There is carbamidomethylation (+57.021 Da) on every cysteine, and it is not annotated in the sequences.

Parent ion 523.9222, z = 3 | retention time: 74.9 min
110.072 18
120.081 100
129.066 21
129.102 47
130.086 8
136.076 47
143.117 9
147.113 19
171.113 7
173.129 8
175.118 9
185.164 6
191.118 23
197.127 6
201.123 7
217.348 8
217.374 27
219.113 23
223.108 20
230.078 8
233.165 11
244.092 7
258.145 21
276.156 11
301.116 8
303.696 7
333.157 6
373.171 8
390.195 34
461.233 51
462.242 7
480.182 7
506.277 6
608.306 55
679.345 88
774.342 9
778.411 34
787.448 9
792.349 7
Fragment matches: y1 (147.113), y2 (276.156), y3 (390.195), y4 (461.233), y5 (608.306), y6 (679.345), y7 (778.411), b2 (129.066), b8 (792.349), y1-H2O (129.102), y1-NH3 (130.086), y2-H2O (258.145), y3-NH3 (373.171), b8-H2O (774.342), internal-VA-CO (143.117), internal-VA (171.113), internal-AF-CO (191.118), internal-AF (219.113), internal-ND (230.078), internal-NE (244.092), internal-NDA (301.116), internal-FAN (333.157), imm. F (120.081), imm. Y (136.076)
Best match: GASYNDALVAFANEK (99%)
Modifications: none
Calculated monoisotopic mass: 1568.7471 Da
Precursor error: -1.5 ppm
Bonds covered: 8 of 14
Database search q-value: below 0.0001
From protein: Multiple sugar-binding protein (msmE, Q00749)
Position in protein: 253-267
Species: Streptococcus mutans
Measured neutral mass: 1568.745 Da
Residues whose order the peaks leave open: G1-A2, S3-L8

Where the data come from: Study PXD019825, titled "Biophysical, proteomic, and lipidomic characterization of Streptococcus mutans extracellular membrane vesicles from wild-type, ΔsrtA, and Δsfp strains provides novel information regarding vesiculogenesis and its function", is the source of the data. This one is from Streptococcus mutans serotype C. Experimental condition: material: cytoplasmic membrane; medium: Terleckyj defined medium; genotype: sfp deletion. The protease here was trypsin. The instrument used was Q Exactive HF.